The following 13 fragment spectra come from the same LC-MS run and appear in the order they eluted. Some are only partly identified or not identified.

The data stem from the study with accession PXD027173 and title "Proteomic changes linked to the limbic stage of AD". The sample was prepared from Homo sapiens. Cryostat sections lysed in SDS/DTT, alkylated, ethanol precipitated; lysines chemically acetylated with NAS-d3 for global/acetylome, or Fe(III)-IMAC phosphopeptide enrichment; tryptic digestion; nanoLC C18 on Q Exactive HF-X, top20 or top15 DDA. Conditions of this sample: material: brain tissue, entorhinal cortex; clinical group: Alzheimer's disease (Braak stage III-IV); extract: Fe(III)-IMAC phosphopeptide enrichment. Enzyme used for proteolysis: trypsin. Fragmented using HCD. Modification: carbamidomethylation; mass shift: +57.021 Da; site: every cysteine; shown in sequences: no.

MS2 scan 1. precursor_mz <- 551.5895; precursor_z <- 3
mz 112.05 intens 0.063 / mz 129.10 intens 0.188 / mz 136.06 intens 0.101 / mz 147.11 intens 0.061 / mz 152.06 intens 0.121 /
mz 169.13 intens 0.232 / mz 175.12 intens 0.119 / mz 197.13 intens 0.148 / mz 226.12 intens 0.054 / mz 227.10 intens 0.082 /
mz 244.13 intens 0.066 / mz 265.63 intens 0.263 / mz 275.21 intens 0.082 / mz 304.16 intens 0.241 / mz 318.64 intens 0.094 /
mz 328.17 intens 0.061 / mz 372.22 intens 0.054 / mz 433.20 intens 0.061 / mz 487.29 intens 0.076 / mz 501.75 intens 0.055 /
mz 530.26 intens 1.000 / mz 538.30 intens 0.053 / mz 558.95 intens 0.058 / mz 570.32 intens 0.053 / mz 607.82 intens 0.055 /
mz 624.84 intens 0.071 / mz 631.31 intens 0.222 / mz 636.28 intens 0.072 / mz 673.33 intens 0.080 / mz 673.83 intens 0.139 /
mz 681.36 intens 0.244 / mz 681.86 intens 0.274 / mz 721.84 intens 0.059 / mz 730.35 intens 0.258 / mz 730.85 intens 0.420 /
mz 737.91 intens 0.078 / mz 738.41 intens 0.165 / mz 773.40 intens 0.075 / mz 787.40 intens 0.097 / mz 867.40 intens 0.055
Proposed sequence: PVMWNSAAQT(ph)PDKK
ID confidence: strong
Not ruled out: none
Precursor mass error: +2.3 ppm; Organism: Homo sapiens; Order not shown by the fragments: P1-V2, W4-A7, A8-T10, P11-D12
Ion assignments: y1 +K at 147.11 | y2 +K at 275.21 | y4 +PD at 487.29 | y7 +AQT(ph) at 867.40 | b2 +PV at 197.13 | b3 +M at 328.17 | y1-H2O at 129.10 | y3-H2O at 372.22 | y5-H3PO4 at 570.32 | a2 at 169.13

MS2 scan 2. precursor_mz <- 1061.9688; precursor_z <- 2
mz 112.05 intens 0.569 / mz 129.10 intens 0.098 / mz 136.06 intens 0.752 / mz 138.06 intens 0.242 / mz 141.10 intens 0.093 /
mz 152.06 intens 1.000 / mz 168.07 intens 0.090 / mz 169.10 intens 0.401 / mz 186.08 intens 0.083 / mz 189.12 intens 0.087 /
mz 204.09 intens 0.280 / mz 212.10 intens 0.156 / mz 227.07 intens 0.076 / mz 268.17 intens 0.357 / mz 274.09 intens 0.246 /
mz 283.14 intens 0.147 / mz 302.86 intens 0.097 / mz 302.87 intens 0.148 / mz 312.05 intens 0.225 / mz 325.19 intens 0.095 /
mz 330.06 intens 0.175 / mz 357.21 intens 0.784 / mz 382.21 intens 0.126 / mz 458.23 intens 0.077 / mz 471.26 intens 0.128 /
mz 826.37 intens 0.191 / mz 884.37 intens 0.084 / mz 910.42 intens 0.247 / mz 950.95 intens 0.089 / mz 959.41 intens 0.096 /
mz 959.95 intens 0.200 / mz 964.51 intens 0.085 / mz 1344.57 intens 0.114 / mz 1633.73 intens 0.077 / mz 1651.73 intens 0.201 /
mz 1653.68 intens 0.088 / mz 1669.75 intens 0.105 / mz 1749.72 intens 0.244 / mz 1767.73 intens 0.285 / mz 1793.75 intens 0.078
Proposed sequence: EKEAAGGNDSSGATS(ph)PINPAVA
ID confidence: moderate
Not ruled out: EKEAAGGNDSSGAT(ph)SPINPAVA (very weak); EKEAAGGNDSS(ph)GATSPINPAVA (very weak)
The fragments leave the site open.
Organism: Homo sapiens
Ion assignments, assuming the first: y2 +VA at 189.12 | y4 +PA at 357.21 | y5 +N at 471.26 | b4 at 458.23 | b10 at 959.41 | b15-H3PO4 at 1344.57 | b18-NH3 at 1749.72

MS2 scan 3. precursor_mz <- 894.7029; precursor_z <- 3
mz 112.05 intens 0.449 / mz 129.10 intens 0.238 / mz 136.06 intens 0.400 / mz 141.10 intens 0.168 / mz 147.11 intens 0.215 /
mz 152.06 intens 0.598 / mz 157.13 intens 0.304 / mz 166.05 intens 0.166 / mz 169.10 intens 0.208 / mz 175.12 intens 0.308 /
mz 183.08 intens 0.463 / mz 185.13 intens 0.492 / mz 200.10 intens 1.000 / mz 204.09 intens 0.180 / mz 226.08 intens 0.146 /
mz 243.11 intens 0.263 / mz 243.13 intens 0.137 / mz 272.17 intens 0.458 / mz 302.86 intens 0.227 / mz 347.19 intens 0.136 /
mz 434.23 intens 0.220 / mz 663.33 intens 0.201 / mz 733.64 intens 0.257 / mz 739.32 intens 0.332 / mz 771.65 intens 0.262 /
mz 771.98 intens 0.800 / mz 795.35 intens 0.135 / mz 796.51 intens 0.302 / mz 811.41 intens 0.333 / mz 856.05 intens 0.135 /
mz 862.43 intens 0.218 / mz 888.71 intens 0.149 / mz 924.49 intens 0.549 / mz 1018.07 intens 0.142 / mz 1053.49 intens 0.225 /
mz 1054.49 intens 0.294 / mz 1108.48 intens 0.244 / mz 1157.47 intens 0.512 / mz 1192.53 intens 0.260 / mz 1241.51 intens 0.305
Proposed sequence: NQS(ph)EEQSEASSEQLDQFTQSAEK with an M+2 precursor
ID confidence: very weak
Not ruled out: NQSEEQSEAS(ph)SEQLDQFTQSAEK with an M+2 precursor (very weak); NQSEEQS(ph)EASSEQLDQFTQSAEK with an M+2 precursor (very weak); NQSEEQSEASS(ph)EQLDQFTQSAEK with an M+2 precursor (very weak)
The fragments leave the site open.
Organism: Homo sapiens
Ion assignments, assuming the first: y1 +K at 147.11 | y3 +AE at 347.19 | y4 +S at 434.23 | y6 +TQ at 663.33 | y9 +DQF at 1053.49 | b2 +NQ at 243.11 | y1-H2O at 129.10 | b2-NH3 at 226.08 | y9+i at 1054.49

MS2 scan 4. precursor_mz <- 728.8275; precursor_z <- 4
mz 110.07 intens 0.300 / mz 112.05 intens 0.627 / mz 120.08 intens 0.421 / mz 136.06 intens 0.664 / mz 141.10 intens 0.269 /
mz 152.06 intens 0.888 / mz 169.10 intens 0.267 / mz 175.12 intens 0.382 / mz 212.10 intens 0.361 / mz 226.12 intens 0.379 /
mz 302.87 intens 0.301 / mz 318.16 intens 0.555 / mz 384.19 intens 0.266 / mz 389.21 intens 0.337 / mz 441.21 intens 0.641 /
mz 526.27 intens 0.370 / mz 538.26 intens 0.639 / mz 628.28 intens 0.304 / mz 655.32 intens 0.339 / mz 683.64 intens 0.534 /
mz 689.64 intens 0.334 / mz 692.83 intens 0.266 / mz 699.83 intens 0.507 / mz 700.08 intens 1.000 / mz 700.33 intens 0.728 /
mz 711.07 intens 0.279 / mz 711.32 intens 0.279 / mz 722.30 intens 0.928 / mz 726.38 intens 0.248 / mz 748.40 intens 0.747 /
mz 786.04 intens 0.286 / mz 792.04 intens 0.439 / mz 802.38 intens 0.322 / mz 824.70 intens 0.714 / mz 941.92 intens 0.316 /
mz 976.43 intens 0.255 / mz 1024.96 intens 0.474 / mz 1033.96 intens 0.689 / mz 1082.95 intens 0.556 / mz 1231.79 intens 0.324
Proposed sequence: APQSGPPLPS(ph)SGN(deam)EQHSSASIFEHVDR
ID confidence: moderate
Not ruled out: APQSGPPLPS(ph)SGNEQ(deam)HSSASIFEHVDR (very weak)
Organism: Homo sapiens
Ion assignments, assuming the first: y1 +R at 175.12 | y3 +VD at 389.21 | y4 +H at 526.27 | y5 +E at 655.32 | y6 +F at 802.38 | y12(2+) at 692.83 | y19(2+) at 1082.95 | y19(3+) at 722.30 | y22(3+) +PPL at 824.70 | y26(4+) at 711.07 | b2 +AP at 169.10 | b4 +QS at 384.19 | b5 +G at 441.21 | b6 +P at 538.26 | b8 +PL at 748.40 | y17-H2O(2+) at 941.92 | y19-H3PO4(2+) at 1033.96 | a2 at 141.10 | internal PQ at 226.12 | H immonium at 110.07 | F immonium at 120.08 | y26(4+)+i at 711.32

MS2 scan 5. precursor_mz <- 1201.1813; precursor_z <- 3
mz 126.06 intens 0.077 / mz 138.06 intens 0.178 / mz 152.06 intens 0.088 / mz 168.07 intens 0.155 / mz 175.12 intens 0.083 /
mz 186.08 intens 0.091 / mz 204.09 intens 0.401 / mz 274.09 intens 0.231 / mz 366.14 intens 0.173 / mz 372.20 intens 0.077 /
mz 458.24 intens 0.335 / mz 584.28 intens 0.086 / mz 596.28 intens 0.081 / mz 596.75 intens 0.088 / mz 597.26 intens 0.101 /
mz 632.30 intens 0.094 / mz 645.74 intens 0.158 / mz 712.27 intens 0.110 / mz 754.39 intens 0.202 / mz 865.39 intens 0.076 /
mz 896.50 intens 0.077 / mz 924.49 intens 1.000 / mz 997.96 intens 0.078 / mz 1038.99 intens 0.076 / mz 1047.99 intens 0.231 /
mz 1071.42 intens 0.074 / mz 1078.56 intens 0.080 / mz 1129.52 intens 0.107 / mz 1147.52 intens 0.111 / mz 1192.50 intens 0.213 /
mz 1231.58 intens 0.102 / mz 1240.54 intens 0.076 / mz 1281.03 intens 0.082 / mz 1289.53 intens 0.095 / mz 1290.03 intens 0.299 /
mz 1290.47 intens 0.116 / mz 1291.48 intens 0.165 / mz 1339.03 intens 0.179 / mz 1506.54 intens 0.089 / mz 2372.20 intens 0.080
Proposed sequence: SAGRPDAVGLPGPGGSEDTASDVSEPSGS(ph)AVSS(ph)PGER with an M+2 precursor
ID confidence: very weak
Not ruled out: SAGRPDAVGLPGPGGSEDTASDVSEPS(ph)GSAVSS(ph)PGER with an M+2 precursor (very weak); SAGRPDAVGLPGPGGSEDTASDVSEPS(ph)GS(ph)AVSSPGER with an M+2 precursor (very weak); SAGRPDAVGLPGPGGSEDTASDVSEPSGS(ph)AVS(ph)SPGER with an M+2 precursor (very weak)
The fragments leave the site open.
Ion assignments, assuming the first: y1 +R at 175.12 | y4 +PGE at 458.24 | y6 +SS(ph) at 712.27 | y12 at 1290.47 | y12(2+) at 645.74 | y14 +SE at 1506.54 | b4 at 372.20 | b6 +PD at 584.28 | b8 +AV at 754.39 | b10 +GL at 924.49 | b12 +PG at 1078.56 | b22(2+) at 997.96 | y12-H3PO4 at 1192.50 | y12-H3PO4(2+) at 596.75 | y27-H3PO4(2+) at 1289.53 | b23-NH3(2+) at 1038.99 | a10 at 896.50 | y12-H3PO4(2+)+i at 597.26 | y27-H3PO4(2+)+i at 1290.03 | y12+i at 1291.48

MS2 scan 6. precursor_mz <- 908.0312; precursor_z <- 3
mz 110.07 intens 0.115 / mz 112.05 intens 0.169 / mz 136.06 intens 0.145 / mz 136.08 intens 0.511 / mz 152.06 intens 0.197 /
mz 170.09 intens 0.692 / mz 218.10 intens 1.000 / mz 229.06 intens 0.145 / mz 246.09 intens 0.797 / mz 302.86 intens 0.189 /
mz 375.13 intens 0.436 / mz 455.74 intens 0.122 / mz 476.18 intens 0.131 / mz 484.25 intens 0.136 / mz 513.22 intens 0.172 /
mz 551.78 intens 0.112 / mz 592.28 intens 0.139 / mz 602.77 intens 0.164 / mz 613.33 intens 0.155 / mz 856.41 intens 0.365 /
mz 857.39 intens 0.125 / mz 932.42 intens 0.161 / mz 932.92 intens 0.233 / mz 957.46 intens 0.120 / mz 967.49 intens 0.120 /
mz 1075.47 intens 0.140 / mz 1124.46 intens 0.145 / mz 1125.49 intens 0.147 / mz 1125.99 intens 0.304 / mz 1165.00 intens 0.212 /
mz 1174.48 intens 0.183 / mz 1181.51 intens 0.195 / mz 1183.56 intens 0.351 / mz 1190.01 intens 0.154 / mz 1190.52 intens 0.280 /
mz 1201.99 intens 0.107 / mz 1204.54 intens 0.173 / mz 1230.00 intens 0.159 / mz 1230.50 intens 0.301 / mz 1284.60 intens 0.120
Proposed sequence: NMETSES(ph)PESHETPETPFVGHWN
ID confidence: moderate
Not ruled out: NMETS(ph)ESPESHETPETPFVGHWN (very weak)
The fragments leave the site open.
Organism: Homo sapiens
Ion assignments, assuming the first: y4 at 513.22 | y7 +PFV at 856.41 | y8 +T at 957.46 | y10 +PE at 1183.56 | y10(2+) at 592.28 | y11 +T at 1284.60 | y16(2+) at 932.42 | y20(2+) at 1174.48 | b2 +NM at 246.09 | b3 +E at 375.13 | b4 +T at 476.18 | y20-H3PO4(2+) at 1125.49 | y21-H3PO4(2+) at 1190.01 | y21-H2O(2+) at 1230.00 | y21-NH3(2+) at 1230.50 | b2-NH3 at 229.06 | a2 at 218.10 | H immonium at 110.07 | y16(2+)+i at 932.92 | y20-H3PO4(2+)+i at 1125.99 | y21-H3PO4(2+)+i at 1190.52

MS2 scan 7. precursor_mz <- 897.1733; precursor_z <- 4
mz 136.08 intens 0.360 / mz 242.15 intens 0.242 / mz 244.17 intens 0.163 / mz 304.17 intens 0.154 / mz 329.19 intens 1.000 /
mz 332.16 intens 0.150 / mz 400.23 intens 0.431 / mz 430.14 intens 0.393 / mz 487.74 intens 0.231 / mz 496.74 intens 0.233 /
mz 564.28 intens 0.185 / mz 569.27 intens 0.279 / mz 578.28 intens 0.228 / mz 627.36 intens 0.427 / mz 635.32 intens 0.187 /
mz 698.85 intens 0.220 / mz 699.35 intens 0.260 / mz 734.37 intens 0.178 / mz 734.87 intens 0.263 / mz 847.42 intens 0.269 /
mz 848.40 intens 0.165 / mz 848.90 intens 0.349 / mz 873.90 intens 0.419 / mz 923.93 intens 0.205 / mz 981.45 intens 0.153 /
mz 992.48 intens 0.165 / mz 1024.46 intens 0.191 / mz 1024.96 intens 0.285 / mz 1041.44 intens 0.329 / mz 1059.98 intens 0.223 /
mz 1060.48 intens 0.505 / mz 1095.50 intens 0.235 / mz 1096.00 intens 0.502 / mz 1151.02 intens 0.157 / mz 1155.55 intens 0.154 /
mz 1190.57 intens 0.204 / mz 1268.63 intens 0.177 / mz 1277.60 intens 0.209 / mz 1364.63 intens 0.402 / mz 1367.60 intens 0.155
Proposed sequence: PLGEHQTQTYLQAASDVPVGHSLDPAANY(ph)NSPK
ID confidence: strong
Not ruled out: PLGEHQTQTYLQAASDVPVGHSLDPAANYNS(ph)PK (very weak)
The fragments leave the site open.
Precursor mass error: +1.9 ppm; Organism: Homo sapiens; Order not shown by the fragments: P1-T9, S15-V17, P18-D24, P25-S31, P32-K33
Ion assignments, assuming the first: y2 +PK at 244.17 | y9 at 1041.44 | y16(2+) at 873.90 | y19(2+) +SDV at 1024.46 | y20(2+) +A at 1059.98 | y21(2+) +A at 1095.50 | b9 at 992.48 | b9(2+) at 496.74 | b10 +Y at 1155.55 | b10(2+) at 578.28 | b11 +L at 1268.63 | b12(2+) +Q at 698.85 | b13(2+) +A at 734.37 | y22-NH3(2+) at 1151.02 | b9-H2O(2+) at 487.74 | b10-H2O(2+) at 569.27 | Y immonium at 136.08 | b12(2+)+i at 699.35 | b13(2+)+i at 734.87 | y19(2+)+i at 1024.96 | y20(2+)+i at 1060.48 | y21(2+)+i at 1096.00

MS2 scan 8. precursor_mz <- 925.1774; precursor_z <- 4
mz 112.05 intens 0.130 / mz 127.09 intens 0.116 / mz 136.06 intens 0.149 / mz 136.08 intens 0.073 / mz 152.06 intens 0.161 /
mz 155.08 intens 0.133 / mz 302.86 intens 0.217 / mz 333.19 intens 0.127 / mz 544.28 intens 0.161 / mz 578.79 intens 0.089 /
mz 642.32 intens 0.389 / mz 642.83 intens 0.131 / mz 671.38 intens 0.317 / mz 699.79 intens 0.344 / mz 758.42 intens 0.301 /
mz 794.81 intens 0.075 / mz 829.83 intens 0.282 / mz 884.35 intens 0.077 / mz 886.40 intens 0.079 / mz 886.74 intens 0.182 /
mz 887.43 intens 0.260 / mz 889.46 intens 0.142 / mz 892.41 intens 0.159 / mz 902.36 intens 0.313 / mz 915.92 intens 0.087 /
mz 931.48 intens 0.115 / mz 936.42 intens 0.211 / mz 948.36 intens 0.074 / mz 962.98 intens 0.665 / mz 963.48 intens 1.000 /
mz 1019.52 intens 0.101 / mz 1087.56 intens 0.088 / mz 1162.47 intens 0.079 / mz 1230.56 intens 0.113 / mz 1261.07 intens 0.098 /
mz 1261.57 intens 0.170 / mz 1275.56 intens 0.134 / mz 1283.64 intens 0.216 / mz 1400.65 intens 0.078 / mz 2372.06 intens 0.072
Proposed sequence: MEPPS(ph)PTQEGGPGQNALPSTQLDPGGALM(ox)AHESGLK with an M+2 precursor
ID confidence: weak
Not ruled out: none
Ion assignments: y13 at 1283.64 | y19(2+) at 962.98 | y20(2+) +L at 1019.52 | b8 at 948.36 | y19(2+)+i at 963.48

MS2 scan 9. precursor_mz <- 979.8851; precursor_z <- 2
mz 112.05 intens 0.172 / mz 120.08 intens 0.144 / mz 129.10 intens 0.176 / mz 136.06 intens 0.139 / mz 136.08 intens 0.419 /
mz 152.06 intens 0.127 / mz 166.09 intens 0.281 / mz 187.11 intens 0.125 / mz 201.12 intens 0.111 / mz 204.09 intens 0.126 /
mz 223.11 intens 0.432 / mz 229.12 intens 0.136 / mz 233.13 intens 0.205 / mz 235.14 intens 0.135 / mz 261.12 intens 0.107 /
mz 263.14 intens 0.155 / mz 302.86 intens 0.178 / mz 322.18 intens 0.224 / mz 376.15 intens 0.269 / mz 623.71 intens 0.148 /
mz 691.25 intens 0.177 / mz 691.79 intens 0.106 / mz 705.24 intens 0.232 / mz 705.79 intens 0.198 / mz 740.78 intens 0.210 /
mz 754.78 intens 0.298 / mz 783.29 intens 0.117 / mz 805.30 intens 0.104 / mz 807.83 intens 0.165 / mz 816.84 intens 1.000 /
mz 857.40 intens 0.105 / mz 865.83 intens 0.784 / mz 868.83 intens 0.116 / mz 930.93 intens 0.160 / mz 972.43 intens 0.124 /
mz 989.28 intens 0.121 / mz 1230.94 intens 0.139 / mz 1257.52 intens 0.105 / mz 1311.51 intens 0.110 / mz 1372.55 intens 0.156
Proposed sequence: LDPYDS(ph)SEDDKEYVGF
ID confidence: weak
Not ruled out: LDPYDSS(ph)EDDKEYVGF (weak)
The fragments leave the site open.
Organism: Homo sapiens
Ion assignments, assuming the first: y1 +F at 166.09 | y2 +G at 223.11 | y3 +V at 322.18 | y7 at 857.40 | y8 +D at 972.43 | y14(2+) at 865.83 | b2 +LD at 229.12 | b14(2+) at 868.83 | y11-H3PO4 at 1257.52 | y12-H3PO4 at 1372.55 | y14-H3PO4(2+) at 816.84 | a2 at 201.12 | internal PY-CO at 233.13 | internal YV-CO at 235.14 | internal PY at 261.12 | internal YV at 263.14 | internal DPY at 376.15 | F immonium at 120.08 | Y immonium at 136.08

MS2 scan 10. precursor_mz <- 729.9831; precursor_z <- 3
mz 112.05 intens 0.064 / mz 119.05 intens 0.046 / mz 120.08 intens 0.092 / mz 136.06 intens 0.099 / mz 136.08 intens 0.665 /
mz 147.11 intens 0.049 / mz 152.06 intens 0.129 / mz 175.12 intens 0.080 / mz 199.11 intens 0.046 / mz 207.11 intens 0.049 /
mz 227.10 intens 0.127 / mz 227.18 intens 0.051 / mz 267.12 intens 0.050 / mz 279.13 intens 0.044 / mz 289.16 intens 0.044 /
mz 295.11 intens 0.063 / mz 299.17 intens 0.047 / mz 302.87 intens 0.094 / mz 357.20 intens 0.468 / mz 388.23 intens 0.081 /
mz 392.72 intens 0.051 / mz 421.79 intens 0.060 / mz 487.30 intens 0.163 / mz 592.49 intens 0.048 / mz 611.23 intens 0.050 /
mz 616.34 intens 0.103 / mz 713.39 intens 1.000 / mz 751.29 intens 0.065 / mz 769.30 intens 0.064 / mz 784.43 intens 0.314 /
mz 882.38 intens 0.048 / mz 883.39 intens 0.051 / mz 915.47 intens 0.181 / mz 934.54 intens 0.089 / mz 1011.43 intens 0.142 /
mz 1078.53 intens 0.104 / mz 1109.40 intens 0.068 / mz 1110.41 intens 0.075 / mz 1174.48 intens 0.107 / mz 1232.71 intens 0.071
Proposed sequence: AYS(ph)FCGTIEYMAPEVVNR with an M+1 precursor
ID confidence: strong
Not ruled out: AYSFCGT(ph)IEYMAPEVVNR with an M+1 precursor (very weak)
The fragments leave the site open.
Organism: Homo sapiens; Order not shown by the fragments: A1-E9
Ion assignments, assuming the first: y1 +R at 175.12 | y2 +N at 289.16 | y3 +V at 388.23 | y4 +V at 487.30 | y5 +E at 616.34 | y6 +P at 713.39 | y6(2+) at 357.20 | y7 +A at 784.43 | y7(2+) at 392.72 | y8 +M at 915.47 | y9 +Y at 1078.53 | b9 at 1109.40 | b5-H3PO4 at 611.23 | b7-H3PO4 at 769.30 | b8-H3PO4 at 882.38 | b9-H3PO4 at 1011.43 | b10-H3PO4 at 1174.48 | a2 at 207.11 | internal PE-CO at 199.11 | internal PE at 227.10 | internal YM-CO at 267.12 | internal YM at 295.11 | F immonium at 120.08 | Y immonium at 136.08 | b8-H3PO4+i at 883.39 | b9+i at 1110.41

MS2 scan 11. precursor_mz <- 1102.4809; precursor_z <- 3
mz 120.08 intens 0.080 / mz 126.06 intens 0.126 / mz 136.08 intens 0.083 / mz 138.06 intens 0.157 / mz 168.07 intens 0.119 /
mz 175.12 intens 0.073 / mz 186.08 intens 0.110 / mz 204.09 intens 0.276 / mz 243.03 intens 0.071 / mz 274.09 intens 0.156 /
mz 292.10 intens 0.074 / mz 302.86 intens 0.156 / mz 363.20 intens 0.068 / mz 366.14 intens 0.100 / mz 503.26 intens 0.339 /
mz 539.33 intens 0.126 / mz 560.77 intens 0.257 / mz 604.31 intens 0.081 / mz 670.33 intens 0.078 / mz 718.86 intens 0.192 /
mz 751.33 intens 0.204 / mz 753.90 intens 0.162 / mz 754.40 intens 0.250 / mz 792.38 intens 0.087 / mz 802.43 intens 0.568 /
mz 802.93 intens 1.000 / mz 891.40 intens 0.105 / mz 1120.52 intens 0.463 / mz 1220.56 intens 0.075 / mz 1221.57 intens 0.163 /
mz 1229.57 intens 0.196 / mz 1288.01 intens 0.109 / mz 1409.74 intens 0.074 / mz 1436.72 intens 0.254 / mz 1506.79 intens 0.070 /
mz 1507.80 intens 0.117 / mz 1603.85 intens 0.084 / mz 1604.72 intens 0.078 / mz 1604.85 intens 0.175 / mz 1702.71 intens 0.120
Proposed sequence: SGSEYNLPTFMSLYS(ph)PTETPSGSSTTPSSGR
ID confidence: very weak
Not ruled out: SGSEYNLPTFMSLY(ph)SPTETPSGSSTTPSSGR (very weak); SGSEYNLPTFMS(ph)LYSPTETPSGSSTTPSSGR (very weak); SGSEYNLPT(ph)FMSLYSPTETPSGSSTTPSSGR (very weak)
The fragments leave the site open.
Ion assignments, assuming the first: y1 +R at 175.12 | y5 at 503.26 | y6 +T at 604.31 | y8 +ST at 792.38 | y12 at 1120.52 | y12(2+) at 560.77 | y13 +T at 1221.57 | b7 at 751.33 | F immonium at 120.08 | Y immonium at 136.08

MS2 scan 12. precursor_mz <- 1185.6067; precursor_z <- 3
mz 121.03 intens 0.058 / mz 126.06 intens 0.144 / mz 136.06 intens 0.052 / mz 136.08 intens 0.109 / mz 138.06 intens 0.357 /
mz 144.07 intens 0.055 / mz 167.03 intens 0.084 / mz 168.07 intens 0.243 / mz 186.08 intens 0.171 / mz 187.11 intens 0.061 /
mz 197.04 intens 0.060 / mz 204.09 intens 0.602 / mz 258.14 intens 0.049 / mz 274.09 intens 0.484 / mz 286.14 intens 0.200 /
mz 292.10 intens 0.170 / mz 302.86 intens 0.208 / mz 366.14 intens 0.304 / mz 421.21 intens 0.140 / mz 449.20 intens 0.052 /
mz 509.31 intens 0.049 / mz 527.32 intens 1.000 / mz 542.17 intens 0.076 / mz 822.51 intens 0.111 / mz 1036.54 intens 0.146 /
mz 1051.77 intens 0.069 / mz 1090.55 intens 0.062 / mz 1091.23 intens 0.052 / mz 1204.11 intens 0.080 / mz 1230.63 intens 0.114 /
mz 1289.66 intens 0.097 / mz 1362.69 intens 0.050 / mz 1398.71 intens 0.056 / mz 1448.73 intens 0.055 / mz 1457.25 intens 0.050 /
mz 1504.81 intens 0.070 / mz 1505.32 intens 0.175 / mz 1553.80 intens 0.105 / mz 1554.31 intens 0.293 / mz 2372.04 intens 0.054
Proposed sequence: N(deam)GIYPLTAFGLPRPQQPQQEEVT(ph)SPVVPPSVK
ID confidence: strong
Not ruled out: none
Precursor mass error: +3.5 ppm; Organism: Homo sapiens; Order not shown by the fragments: N1-I3, P5-L6, T7-A8, F9-L11, P12-V22, T23-S24, P25-V27, P28-K32
Ion assignments: y5 at 527.32 | y8 +PVV at 822.51 | y10 +T(ph)S at 1090.55 | y21(2+) at 1204.11 | y24(2+) +FGL at 1362.69 | y26(2+) +TA at 1448.73 | y28(2+) +PL at 1553.80 | b3 +N(deam)GI at 286.14 | b4 +Y at 449.20 | y5-H2O at 509.31 | y28-H3PO4(2+) at 1504.81 | a3 at 258.14 | a4 at 421.21 | Y immonium at 136.08 | y28-H3PO4(2+)+i at 1505.32 | y28(2+)+i at 1554.31

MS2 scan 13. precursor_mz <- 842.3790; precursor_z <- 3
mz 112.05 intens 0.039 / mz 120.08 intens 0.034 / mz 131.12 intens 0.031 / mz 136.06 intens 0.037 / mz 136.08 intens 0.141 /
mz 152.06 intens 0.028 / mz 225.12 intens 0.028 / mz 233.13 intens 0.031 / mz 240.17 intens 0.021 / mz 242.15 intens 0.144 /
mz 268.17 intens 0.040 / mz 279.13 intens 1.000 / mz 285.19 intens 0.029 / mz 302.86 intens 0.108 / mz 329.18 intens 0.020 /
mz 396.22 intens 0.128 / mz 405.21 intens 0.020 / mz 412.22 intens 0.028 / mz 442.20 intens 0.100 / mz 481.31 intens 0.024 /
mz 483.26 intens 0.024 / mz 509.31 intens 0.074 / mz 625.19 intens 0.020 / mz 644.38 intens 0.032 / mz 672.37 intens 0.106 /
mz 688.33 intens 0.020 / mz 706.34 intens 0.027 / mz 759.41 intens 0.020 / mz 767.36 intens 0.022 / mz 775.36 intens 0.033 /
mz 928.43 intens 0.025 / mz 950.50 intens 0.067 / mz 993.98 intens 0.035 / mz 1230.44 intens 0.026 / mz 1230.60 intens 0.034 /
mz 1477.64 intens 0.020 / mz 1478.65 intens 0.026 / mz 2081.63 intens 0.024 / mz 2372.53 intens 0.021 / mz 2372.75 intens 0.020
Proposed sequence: LQSTEFSPSGSETGS(ph)PGLQIYPY
ID confidence: very weak
Not ruled out: LQSTEFS(ph)PSGSETGSPGLQIYPY (very weak); LQSTEFSPSGS(ph)ETGSPGLQIYPY (very weak); LQSTEFSPS(ph)GSETGSPGLQIYPY (very weak)
The fragments leave the site open.
Organism: Homo sapiens
Ion assignments, assuming the first: y2 +PY at 279.13 | y3 +Y at 442.20 | y8 at 950.50 | b2 +LQ at 242.15 | b3 +S at 329.18 | b6 +TEF at 706.34 | b2-NH3 at 225.12 | b4-H2O at 412.22 | b6-H2O at 688.33 | b7-H2O at 775.36 | b15-H3PO4 at 1477.64 | internal PGL at 268.17 | internal PGLQ at 396.22 | internal QIY at 405.21 | internal PGLQI at 509.31 | internal PGLQIY at 672.37 | F immonium at 120.08 | Y immonium at 136.08 | b15-H3PO4+i at 1478.65